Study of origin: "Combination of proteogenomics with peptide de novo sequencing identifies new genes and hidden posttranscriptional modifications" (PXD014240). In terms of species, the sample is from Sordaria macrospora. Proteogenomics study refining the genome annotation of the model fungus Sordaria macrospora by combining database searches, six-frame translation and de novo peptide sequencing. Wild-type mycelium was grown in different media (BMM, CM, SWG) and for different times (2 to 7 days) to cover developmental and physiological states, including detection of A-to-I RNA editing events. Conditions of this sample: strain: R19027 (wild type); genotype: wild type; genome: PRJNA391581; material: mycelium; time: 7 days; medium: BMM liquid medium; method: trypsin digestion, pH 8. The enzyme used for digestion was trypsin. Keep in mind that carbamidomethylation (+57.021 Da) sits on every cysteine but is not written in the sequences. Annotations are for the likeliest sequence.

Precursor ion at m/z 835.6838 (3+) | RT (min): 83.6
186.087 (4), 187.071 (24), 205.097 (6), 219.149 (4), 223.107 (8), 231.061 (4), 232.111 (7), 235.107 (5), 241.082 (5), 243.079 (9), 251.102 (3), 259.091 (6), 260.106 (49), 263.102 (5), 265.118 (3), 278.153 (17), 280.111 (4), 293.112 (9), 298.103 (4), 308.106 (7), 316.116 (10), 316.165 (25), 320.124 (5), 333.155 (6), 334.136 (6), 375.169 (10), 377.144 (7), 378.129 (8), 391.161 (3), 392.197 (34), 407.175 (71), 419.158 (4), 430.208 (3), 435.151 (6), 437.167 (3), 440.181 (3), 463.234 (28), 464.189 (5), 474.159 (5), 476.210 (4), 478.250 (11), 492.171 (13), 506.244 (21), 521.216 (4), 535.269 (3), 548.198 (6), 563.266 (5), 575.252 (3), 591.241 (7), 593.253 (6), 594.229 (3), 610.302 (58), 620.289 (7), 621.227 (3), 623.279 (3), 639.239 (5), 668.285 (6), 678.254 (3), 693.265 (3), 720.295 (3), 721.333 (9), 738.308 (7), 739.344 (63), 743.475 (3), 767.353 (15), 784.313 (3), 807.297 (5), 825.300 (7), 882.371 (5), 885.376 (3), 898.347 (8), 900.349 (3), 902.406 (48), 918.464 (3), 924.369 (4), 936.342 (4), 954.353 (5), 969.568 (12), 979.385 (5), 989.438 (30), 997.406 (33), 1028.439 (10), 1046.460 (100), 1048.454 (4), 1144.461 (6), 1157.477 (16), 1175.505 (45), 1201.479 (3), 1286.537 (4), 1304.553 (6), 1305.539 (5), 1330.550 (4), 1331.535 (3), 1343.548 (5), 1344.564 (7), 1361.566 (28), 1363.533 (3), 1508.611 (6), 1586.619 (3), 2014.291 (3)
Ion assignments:
ion	m/z
int. AN	186.087
int. GE	187.071
int. GF	205.097
int. SY-CO	223.107
int. DD	231.061
a2	232.111
int. FD-CO	235.107
int. EE-H2O	241.082
int. SY	251.102
int. EE	259.091
b2	260.106
int. FD	263.102
int. YE-CO	265.118
y2	278.153
int. CF-CO	280.111
int. YE	293.112
int. GEE-H2O	298.103
int. CF	308.106
int. GEE	316.116
int. GFD	320.124
int. FAN	333.155
y3-NH3	375.169
int. GGFD	377.144
int. FDD	378.129
y3	392.197
b3	407.175
int. GFDD	435.151
int. EGSY	437.167
int. YEF	440.181
y4	463.234
a4	478.250
b4	506.244
a5	535.269
b5	563.266
y5	610.302
b6	620.289
y6-H2O	721.333
y6	739.344
b7	767.353
b8	882.371
y7-NH3	885.376
y7	902.406
b9-H2O	979.385
y8	989.438
b9	997.406
y9-H2O	1028.439
y9	1046.460
b10	1144.461
y10-H2O	1157.477
y10	1175.505
y11-H2O	1286.537
y11	1304.553
b12	1330.550
y12-H2O	1343.548
y12	1361.566
Leading candidate: VCFVGGFDDFGEEGSYEFANMK, probability 99%
Mods: only the fixed ones; Matched intensity: 79%; Cleavages seen: 19 of 21; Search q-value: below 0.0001; From protein: Fatty acid synthase subunit alpha (SMACR_00841, A0A8S8ZM27)